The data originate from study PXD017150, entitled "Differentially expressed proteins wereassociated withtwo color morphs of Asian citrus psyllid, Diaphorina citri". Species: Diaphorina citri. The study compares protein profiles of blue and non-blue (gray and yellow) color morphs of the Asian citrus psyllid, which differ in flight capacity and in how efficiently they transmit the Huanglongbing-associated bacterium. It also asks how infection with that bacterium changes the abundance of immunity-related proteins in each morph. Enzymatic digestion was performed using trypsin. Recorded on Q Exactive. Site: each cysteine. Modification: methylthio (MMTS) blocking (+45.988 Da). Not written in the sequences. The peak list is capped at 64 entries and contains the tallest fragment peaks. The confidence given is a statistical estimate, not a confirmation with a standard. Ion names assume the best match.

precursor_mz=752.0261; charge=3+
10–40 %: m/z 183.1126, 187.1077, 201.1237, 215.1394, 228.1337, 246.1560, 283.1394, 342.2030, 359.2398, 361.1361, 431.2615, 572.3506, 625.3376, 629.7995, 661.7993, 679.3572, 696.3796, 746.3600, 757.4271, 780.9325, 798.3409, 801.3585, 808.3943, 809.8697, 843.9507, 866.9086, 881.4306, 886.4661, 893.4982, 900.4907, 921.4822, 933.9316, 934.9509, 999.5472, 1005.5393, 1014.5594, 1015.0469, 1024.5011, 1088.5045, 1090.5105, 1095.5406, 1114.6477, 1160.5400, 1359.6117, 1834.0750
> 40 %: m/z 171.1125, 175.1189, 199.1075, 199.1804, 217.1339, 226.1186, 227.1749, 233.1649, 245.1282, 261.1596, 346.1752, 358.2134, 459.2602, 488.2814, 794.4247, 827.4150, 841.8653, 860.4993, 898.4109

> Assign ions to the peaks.
- y1 +R, 175.12
- y2 +A, 246.16
- y3 +L, 359.24
- y4 +E, 488.28
- y5 +H, 625.34
- y6 +A, 696.38
- y7 +M, 827.42
- y9 +NM[+15.9949], 1088.50
- y11 2+ +YA, 661.80
- y14 2+ +GTD, 798.34
- y15 2+ +S, 841.87
- y16 2+ +L, 898.41
- b2 +TP, 199.11
- b3 +F, 346.18
- b4 +L, 459.26
- b5 +L, 572.35
- b10, 1095.54
- y6-NH3, 679.36
- y9-CH4SO, 1024.50
- y11-CH4SO 2+, 629.80
- y15-CH4SO 2+, 809.87
- a2, 171.11
- a4, 431.26
- parent-NH3 3+, 746.36
- internal PFL, 358.21
- internal SGTD, 361.14

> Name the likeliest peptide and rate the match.
TPFLLSGTDYANM[+15.9949]MAHELAR [highly likely]

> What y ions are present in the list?
y1, y2, y3, y4, y5, y6, y7, y9, y11, y14, y15 and y16.

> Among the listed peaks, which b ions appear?
b2, b3, b4, b5 and b10.

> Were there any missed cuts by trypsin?
No site was missed.